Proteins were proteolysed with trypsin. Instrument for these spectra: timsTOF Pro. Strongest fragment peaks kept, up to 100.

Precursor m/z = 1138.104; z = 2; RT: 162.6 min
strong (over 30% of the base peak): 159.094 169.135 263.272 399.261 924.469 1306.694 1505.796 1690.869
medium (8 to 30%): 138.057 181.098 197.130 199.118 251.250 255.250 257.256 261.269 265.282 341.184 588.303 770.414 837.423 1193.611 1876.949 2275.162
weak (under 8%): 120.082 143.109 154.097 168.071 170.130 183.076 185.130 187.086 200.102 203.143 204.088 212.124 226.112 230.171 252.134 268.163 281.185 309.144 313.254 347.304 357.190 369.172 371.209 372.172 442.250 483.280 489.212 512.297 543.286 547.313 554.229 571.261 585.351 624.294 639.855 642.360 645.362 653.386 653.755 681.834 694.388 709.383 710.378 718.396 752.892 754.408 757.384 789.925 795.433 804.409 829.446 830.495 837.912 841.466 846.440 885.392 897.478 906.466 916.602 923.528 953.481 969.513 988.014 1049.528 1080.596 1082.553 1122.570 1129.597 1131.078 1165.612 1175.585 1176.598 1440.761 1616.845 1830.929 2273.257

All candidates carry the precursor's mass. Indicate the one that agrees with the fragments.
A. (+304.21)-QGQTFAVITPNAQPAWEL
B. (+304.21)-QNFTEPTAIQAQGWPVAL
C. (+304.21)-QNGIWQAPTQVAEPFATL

(+304.21)-QNFTEPTAIQAQGWPVAL, option B. The matched b and y ions number 0 for A, 17 for B and 1 for C.

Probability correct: 99%
Assigned peaks: 120.08 = imm(F); 159.09 = imm(W); 169.14 = int. PV-28; 185.13 = y2-18; 197.13 = int. PV; 200.10 = int. QA; 203.14 = y2; 268.16 = int. PVA; 399.26 = y4; 547.31 = b2; 585.35 = y5; 642.36 = y6; 694.39 = b3; 770.41 = y7; 795.43 = b4; 841.47 = y8; 906.47 = b5-18; 924.47 = b5; 969.51 = y9; 1122.57 = b7; 1129.60 = prec-17(2+); 1165.61 = a8; 1175.59 = b8-18; 1176.60 = b8-17; 1193.61 = b8; 1306.69 = b9; 1505.80 = b11; 1616.85 = b12-17; 1690.87 = b13; 1876.95 = b14